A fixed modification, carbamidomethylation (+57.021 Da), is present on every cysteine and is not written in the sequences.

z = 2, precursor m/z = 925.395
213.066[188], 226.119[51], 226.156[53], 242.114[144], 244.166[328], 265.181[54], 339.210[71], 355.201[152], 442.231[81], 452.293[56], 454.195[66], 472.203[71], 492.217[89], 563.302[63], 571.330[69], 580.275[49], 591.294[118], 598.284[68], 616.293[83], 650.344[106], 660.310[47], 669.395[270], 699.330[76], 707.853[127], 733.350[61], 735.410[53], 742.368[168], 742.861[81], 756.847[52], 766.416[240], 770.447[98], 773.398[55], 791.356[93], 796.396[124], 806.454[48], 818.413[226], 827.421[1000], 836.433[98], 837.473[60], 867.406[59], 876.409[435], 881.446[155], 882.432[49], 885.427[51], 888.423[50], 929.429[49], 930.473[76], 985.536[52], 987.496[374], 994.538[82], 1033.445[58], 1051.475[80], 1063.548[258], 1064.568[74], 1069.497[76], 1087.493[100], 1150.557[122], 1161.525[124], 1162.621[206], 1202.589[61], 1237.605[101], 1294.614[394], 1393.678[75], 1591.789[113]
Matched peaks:
y3	339.210
y4	452.293
y7	766.416
y8	881.446
y9	994.538
y10	1161.525
y12^2+	699.330
y13^2+	756.847
y10-H3PO4	1063.548
y11-H3PO4	1162.621
y12-H3PO4^2+	650.344
y13-H3PO4^2+	707.853
y14-H3PO4^2+	791.356
b5-H3PO4	492.217
b6-H3PO4	591.294
precursor-H3PO4^2+	876.409
Peptide call: GLS[Phospho]DHVS[Phospho]LDGQELGTR[Label:13C(6)] (confident)
Mods: phosphorylation on S3, phosphorylation on S7 and a heavy SILAC label on R16
Molecular formula: C63[13C]6H116N22O33P2
Matched intensity: 28%
Bond coverage: 8 of 15
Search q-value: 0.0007
Protein: SH3 domain-binding protein 5-like (SH3BP5L, Q7L8J4)
Protein positions: 356-371
Stretches of unproven order: G1-S3, H5-V6, G10-E12, G14-R16

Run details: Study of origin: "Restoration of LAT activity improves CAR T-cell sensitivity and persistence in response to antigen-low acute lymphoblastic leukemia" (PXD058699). The analysed material came from Homo sapiens. The sample: strain: Jurkat (CD22BBz CAR clone) co-incubated with NALM6; material: cells; time: 15 min co-incubation; extract: phosphopeptides (TiO2 and Fe-NTA enrichment); fraction: high pH fraction 5. Digest: trypsin. The measurements used Q Exactive HF-X as the mass spectrometer and HCD for fragmentation.